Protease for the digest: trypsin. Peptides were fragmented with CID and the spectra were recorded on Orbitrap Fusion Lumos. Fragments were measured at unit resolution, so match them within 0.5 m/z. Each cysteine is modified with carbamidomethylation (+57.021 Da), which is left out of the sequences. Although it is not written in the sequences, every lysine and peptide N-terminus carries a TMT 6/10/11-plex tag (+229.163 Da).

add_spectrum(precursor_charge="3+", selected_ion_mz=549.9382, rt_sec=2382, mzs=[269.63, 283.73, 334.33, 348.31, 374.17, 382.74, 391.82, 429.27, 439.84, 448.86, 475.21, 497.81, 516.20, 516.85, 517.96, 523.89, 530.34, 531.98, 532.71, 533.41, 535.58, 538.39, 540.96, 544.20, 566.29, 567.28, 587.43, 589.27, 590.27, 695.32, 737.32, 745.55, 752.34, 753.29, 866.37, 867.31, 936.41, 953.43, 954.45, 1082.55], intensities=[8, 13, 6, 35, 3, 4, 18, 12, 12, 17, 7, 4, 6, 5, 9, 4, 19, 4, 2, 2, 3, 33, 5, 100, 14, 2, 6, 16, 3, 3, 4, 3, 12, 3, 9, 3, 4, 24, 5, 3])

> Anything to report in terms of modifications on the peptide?
No, none to report.

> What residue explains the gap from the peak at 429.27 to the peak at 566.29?
The step is 137.02; histidine (H) has residue mass 137.06 and matches it.

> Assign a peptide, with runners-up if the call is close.
AQHESNYNTQAR - 99%

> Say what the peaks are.
- prec-H2O^3+, 544.20
- b4^2+, 348.31
- a3, 538.39
- y8, 953.43
- b7^2+, 530.34
- b5^2+, 391.82
- b6^2+, 448.86
- y5, 589.27
- b3, 566.29
- b3^2+, 283.73
- b6-H2O^2+, 439.84
- b2, 429.27
- y6, 752.34
- y7, 866.37
- y4, 475.21
- b8^2+, 587.43
- y8 13C, 954.45
- b11^2+, 737.32
- y8-NH3, 936.41
- y9, 1082.55
- y5 13C, 590.27
- y6 13C, 753.29
- b4, 695.32
- y7 13C, 867.31
- y3, 374.17
- y9-H2O^2+, 532.71
- b3 13C, 567.28

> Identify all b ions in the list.
b2, b3, b4, b5, b6, b7, b8 and b11.